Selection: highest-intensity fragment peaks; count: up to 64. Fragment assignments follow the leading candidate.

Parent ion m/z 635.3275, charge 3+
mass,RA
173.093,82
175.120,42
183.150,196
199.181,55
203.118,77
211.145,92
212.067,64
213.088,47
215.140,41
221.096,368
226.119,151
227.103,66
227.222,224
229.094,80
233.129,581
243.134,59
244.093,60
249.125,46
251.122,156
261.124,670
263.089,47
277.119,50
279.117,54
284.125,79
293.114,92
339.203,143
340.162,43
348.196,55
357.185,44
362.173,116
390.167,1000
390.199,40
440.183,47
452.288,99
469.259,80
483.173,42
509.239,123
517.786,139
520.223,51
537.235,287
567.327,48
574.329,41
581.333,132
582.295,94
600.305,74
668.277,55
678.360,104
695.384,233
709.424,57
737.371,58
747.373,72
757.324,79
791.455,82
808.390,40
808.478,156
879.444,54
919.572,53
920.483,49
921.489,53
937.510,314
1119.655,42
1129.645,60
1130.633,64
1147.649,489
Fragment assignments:
- 390.167: internal-PYE
- 1147.649: b10
- 221.096: y2
- 937.510: b8
- 537.235: internal-PYEF
- 695.384: b6
- 339.203: internal-PQL
- 517.786: b9²⁺
- 581.333: internal-PQLLE
- 678.360: b6-NH3
- 452.288: internal-PQLL
- 582.295: b5
- 229.094: b2
- 469.259: b8²⁺
- 757.324: y6
- 600.305: internal-PIPYE
- 747.373: internal-PIPYEF
- 1130.633: b10-NH3
- 212.067: b2-NH3
- 1129.645: b10-H2O
- 668.277: internal-PYEFM
- 348.196: b6²⁺
- 921.489: b8-NH3+i
- 920.483: b8-NH3
- 440.183: internal-YEF
- 357.185: b3
- 340.162: b3-NH3
- 1119.655: a10
- 574.329: b10²⁺
Ranking:
- NNKPQLLEPIPYEFMA | 0.99
Precursor error: +3.0 ppm
Intensity explained: 53%
Backbone bonds with an ion: 8 of 15
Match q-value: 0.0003
Protein: Large ribosomal subunit protein eL21 (rpl21, Q6IQQ0)
Position in protein: 145-160
Taxon: Danio rerio
Neutral mass: 1902.961 Da
Order taken from the database: P4-Q5, L7-E8, P11-F14, M15-A16

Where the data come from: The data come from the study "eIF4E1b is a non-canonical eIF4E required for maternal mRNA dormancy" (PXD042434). The specimen is from Danio rerio. The study asks how the germline-specific cap-binding protein eIF4E1b stores and represses maternal mRNAs in zebrafish. Interaction partners were identified by anti-GFP immunoprecipitation with mass spectrometry from oocytes and embryos expressing GFP-tagged eIF4E1b or eIF4E1c, with wild-type lysates as bead controls. TMT proteomics of embryo stages and proteomics of mutant gonads were also performed. Proteins were subjected to digestion with trypsin. Fragmented by HCD.